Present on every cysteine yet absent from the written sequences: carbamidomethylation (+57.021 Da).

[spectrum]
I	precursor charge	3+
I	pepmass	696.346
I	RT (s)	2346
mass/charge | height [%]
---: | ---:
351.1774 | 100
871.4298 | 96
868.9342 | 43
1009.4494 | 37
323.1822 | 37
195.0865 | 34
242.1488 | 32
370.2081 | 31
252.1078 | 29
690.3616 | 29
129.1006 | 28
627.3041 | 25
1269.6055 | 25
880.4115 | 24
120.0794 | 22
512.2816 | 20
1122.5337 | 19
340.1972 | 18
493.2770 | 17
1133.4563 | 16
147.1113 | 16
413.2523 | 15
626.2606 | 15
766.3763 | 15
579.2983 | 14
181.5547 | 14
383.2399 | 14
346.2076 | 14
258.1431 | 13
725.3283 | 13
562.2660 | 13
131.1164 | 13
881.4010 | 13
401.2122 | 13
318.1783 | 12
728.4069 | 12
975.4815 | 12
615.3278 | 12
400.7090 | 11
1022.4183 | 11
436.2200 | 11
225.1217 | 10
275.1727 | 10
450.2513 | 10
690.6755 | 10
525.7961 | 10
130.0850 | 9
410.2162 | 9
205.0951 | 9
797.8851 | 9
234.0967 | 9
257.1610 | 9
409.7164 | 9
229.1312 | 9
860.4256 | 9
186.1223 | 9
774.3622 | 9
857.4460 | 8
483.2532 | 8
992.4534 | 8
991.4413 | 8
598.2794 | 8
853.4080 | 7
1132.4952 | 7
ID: HGGVPGGKQFIENGSEFAQK (0.99)
Modifications: none
Chemical formula: C92H139N27O29
Backbone bonds with an ion: 15 of 19
From protein: Extracellular glycoprotein lacritin (LACRT, Q9GZZ8)
Measured neutral mass: 2086.016 Da
Order not shown by the fragments: P5-G7, G14-E16
Matched peaks: 120.0794 (immonium F), 129.1006 (y1-H2O+), 130.0850 (y1-NH3+), 147.1113 (y1+), 186.1223 (internal GK), 195.0865 (b2+), 234.0967 (b3-H2O+), 252.1078 (b3+), 257.1610 (y2-H2O+), 258.1431 (y2-NH3+), 275.1727 (y2+), 323.1822 (a4+), 340.1972 (internal PGGK), 346.2076 (y3+), 351.1774 (b4+), 400.7090 (b9-H2O++), 409.7164 (b9++), 483.2532 (b10++), 493.2770 (y4+), 562.2660 (b7+), 690.3616 (b8+), 690.6755 (precursor-NH3+++), 766.3763 (y7+), 797.8851 (b16++), 860.4256 (y16-NH3++), 868.9342 (y16++), 871.4298 (b17++), 880.4115 (y8+), 975.4815 (y19++), 991.4413 (y9-H2O+), 992.4534 (y9-H2O+ 13C), 1009.4494 (y9+), 1122.5337 (y10+), 1269.6055 (y11+)

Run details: Sample species: Homo sapiens. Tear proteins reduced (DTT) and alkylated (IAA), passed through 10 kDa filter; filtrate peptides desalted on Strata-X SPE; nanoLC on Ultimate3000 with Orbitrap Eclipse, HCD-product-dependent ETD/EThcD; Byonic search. Recorded for this sample: material: tear fluid; extract: endogenous peptides (10 kDa filtrate). Digestion: none; peptides measured without protease treatment. Spectra from Orbitrap Eclipse, fragmentation method HCD.